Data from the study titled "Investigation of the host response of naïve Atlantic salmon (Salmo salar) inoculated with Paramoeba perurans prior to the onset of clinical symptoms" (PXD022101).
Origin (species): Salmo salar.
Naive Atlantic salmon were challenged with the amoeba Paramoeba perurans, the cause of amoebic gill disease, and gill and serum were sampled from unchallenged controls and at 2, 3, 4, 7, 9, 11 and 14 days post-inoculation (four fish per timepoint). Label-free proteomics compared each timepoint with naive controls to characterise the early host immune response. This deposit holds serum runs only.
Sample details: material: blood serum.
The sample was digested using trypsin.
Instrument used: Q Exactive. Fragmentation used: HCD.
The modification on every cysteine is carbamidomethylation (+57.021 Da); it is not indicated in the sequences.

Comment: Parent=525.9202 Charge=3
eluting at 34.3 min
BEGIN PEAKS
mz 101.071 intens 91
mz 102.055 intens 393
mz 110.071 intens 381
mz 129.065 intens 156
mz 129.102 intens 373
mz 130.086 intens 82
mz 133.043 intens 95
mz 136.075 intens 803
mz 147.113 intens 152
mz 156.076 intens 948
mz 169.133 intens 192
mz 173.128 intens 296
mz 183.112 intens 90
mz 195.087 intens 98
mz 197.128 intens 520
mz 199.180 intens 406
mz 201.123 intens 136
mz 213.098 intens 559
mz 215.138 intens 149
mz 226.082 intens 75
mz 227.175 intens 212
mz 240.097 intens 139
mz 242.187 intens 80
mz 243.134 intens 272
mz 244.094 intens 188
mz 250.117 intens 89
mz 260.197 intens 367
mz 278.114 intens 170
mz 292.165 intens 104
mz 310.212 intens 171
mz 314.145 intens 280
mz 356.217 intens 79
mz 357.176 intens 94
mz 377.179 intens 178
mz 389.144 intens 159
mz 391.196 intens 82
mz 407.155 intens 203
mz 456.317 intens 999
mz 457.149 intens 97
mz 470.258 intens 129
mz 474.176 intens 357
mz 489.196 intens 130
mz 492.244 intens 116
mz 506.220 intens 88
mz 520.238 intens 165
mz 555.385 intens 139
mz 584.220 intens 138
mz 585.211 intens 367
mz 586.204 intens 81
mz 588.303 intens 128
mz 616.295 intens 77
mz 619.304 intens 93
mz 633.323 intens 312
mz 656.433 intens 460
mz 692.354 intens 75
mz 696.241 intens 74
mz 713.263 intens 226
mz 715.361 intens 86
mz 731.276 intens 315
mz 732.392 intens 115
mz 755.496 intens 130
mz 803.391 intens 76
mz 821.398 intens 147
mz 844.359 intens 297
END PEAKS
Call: LLENYVIEQCTGH
How sure: 99%
Mods: only the fixed ones
Molecular formula: C68H106N18O23S
Matched intensity: 60%
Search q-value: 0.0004
Protein's organism: Salmo salar
Interpreted peaks: y_1 156.076; imm. Y 136.075; y_2 213.098; a_2 199.180; imm. E 102.055; imm. H 110.071; y_5-NH3 585.211; y_4 474.176; y_6 731.276; b_5 633.323; y_7 844.359; y_3 314.145; internal LE 243.134; y_6-H2O 713.263; b_2 227.175; internal ENY 407.155; internal EN 244.094; internal NYV 377.179; internal NY 278.114; internal LENY 520.238; internal ENY-H2O 389.144; internal LE-CO 215.138; y_5-H2O 584.220; b_4 470.258; b_6 732.392; y_2-H2O 195.087; imm. C(cam) 133.043; internal LEN 357.176; imm. Q 101.071; internal NY-CO 250.117; internal ENYV 506.220; b_6-NH3 715.361; b_3 356.217; b_5-NH3 616.295; internal EN-H2O 226.082